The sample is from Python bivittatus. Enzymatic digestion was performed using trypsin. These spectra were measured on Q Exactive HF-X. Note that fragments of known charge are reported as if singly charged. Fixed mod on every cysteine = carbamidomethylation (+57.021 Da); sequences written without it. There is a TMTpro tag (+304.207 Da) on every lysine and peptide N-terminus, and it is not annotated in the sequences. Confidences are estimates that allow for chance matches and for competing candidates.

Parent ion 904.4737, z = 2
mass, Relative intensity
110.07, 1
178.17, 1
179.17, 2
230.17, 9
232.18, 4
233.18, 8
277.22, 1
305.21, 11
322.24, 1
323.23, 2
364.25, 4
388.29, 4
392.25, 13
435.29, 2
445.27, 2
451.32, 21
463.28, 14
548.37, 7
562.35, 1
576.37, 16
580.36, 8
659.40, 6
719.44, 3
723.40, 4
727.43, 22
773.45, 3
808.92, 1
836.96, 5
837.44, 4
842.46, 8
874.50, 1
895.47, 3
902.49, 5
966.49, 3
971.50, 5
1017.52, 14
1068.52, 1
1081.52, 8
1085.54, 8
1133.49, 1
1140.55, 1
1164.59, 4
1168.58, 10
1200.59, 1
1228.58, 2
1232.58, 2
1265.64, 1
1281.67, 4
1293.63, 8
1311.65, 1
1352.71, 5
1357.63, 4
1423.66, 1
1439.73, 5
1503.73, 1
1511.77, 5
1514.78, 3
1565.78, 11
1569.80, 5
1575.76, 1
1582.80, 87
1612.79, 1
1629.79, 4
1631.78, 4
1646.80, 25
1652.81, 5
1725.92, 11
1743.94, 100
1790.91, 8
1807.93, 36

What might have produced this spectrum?
* SALM(ox)NEDFEK [99%]

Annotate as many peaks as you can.
1807.93: p, 727.43: y3, 451.32: y1, 576.37: b3, 1017.52: b7-CH4SO, 463.28: b2, 392.25: b1, 305.21: cleaved tag, 1168.58: y7-CH4SO, 1293.63: b9-CH4SO, 1085.54: y6, 842.46: y4, 580.36: y2, 1081.52: b7, 548.37: a3, 659.40: b4-CH4SO, 902.49: b6-CH4SO, 971.50: y5, 1352.71: y9-CH4SO, 1164.59: b8-CH4SO, 837.44: b5, 1281.67: y8-CH4SO, 723.40: b4, 364.25: a1, 1357.63: b9, 895.47: p-H2O^2, 966.49: b6, 773.45: b5-CH4SO, 435.29: a2, 1232.58: y7, 1228.58: b8, 445.27: b2-H2O, 1068.52: y6-NH3, 1200.59: a8, 562.35: y2-H2O

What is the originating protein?
Protein kinase C and casein kinase substrate in neurons protein 2 isoform X1 (PACSIN2, A0A9F5J457), residues 102 to 111.

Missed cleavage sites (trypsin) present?
There are none.

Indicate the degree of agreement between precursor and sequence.
Expected m/z 904.4732; deviation +0.5 ppm.

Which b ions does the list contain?
b1, b2, b3, b4, b5, b6, b7, b8 and b9.